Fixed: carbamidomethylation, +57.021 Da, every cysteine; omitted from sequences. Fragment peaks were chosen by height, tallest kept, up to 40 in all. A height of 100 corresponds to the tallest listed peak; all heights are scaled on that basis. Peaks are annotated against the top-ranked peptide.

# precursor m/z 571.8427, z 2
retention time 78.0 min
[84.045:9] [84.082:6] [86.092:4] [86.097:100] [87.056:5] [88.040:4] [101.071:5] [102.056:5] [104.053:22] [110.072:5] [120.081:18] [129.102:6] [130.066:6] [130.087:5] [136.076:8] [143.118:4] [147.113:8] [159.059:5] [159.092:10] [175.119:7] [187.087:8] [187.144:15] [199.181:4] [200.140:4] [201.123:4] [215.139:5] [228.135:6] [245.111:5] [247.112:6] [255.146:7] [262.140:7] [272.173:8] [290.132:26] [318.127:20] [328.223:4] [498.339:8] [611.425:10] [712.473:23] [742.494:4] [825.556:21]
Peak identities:
| m/z | ion |
|---|---|
| 175.119 | y1 |
| 272.173 | y2 |
| 498.339 | y4 |
| 611.425 | y5 |
| 712.473 | y6 |
| 825.556 | y7 |
| 318.127 | b2 |
| 255.146 | y2-NH3 |
| 290.132 | a2 |
| 187.144 | int. IT-CO |
| 215.139 | int. IT |
| 328.223 | int. ITL |
| 86.097 | imm(L/I) |
| 104.053 | imm(M) |
| 159.092 | imm(W) |
Proposed sequence: MWITLLIPR (99%)
Molecular formula: C55H91N13O11S
Theoretical neutral mass: 1141.6682 Da
Precursor error: +2.3 ppm
Share of listed intensity explained: 65%
Bond coverage: 6 of 8
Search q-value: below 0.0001

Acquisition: Peptides were generated by digestion with trypsin. Tandem mass spectra were obtained by HCD.